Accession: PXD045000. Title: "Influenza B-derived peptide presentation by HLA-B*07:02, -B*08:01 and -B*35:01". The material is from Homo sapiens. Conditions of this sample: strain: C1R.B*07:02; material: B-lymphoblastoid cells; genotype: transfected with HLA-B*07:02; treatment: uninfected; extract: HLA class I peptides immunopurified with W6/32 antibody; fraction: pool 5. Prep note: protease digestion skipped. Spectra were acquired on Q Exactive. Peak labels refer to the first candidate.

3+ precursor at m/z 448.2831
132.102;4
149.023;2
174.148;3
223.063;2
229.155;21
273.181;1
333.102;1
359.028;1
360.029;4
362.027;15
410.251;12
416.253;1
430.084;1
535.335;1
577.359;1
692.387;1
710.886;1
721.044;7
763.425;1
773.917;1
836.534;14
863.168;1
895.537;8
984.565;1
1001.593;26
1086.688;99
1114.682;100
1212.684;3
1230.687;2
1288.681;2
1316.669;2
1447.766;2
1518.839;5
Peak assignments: 132.102 y1 +L, 229.155 y2 +P, 836.534 y8, 410.251 b4, 416.253 b8^2, 1001.593 b10 +LG, 1114.682 b11 +L, 984.565 b10-NH3, 1086.688 a11, 535.335 PPARL internal
Proposed sequence: RVPGPPARLGLPL
Posterior probability: 0.99
Next best: -
PTMs: none | Calculated mass: 1341.8245 Da | Bond coverage: 6 of 12 | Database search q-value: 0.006 | Protein's organism: Homo sapiens | Stretches of unproven order: R1-G4, P6-R8, L9-G10